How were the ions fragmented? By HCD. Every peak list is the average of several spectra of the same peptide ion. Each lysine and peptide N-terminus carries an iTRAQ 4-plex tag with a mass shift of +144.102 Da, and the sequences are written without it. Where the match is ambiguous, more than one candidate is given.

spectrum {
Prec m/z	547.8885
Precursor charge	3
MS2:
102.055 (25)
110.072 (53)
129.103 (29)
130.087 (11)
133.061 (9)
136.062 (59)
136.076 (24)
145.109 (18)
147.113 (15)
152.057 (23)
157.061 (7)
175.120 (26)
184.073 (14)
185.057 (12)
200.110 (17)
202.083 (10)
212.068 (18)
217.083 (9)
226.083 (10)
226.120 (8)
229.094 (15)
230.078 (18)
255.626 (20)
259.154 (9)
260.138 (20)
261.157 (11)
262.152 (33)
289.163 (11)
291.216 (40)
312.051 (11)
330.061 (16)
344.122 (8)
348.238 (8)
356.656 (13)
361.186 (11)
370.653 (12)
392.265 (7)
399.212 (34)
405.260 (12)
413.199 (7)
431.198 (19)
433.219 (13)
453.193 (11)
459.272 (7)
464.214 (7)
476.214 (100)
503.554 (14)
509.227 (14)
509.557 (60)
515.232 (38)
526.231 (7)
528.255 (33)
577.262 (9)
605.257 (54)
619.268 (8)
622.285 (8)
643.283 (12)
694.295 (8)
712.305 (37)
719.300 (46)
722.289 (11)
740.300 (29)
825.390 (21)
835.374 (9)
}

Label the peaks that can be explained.
102.055 [imm E]; 110.072 [imm H]; 145.109 [tag ion]; 175.120 [y(1)]; 200.110 [y(3)++]; 217.083 [internal TD]; 255.626 [y(4)-H2O++]; 260.138 [b(1)]; 262.152 [y(2)]; 356.656 [y(6)-H3PO4++]; 361.186 [b(2)]; 399.212 [y(3)]; 413.199 [y(7)-H3PO4++]; 476.214 [b(3)]; 515.232 [prec-H3PO4+++]; 528.255 [y(4)]; 577.262 [a(4)]; 605.257 [b(4)]; 643.283 [y(5)]; 712.305 [y(6)-H3PO4]; 719.300 [b(5)]; 825.390 [y(7)-H3PO4]

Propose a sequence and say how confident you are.
  DTDENIS(ph)DEHSR (99%)

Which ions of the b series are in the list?
b1, b2, b3, b4 and b5.

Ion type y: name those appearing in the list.
y1, y2, y3, y4 and y5.

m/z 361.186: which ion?
Ion b(2) is the peak at m/z 361.186: the first 2 residues (DT), charge 1+.